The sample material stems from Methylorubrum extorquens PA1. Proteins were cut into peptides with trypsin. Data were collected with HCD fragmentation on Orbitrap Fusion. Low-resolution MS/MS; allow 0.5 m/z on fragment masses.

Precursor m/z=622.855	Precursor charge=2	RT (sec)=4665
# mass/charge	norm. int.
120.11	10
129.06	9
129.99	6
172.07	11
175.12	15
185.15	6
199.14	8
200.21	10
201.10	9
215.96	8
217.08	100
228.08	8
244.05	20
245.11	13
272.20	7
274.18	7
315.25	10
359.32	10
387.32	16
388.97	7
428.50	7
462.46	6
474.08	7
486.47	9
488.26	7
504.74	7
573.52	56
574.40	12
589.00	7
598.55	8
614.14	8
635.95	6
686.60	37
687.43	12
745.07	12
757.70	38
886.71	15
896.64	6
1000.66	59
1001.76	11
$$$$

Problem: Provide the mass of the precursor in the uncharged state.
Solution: Neutral mass = 2 × (m/z − 1.00728) = 1243.695 Da.

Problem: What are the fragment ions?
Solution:
175.12  y1
217.08  a2
274.18  y2
359.32  b3
387.32  y3
486.47  y4
488.26  b4
573.52  y5
574.40  y5 iso1
614.14  precursor-H2O²⁺
686.60  y6
687.43  y6 iso1
757.70  y7
886.71  y8
1000.66  y9
1001.76  y9 iso1

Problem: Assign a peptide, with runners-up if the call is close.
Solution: MLNEALSVLVR (prob. 0.99)

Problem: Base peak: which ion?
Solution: m/z 217.08 represents a2, namely the first 2 residues (ML), charge 1+, minus CO.

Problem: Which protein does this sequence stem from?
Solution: Alpha-1,4 glucan phosphorylase (KEC54_11605, A0AAX3WPY8), residues 1 to 11; number of other genes with the same peptide: 2.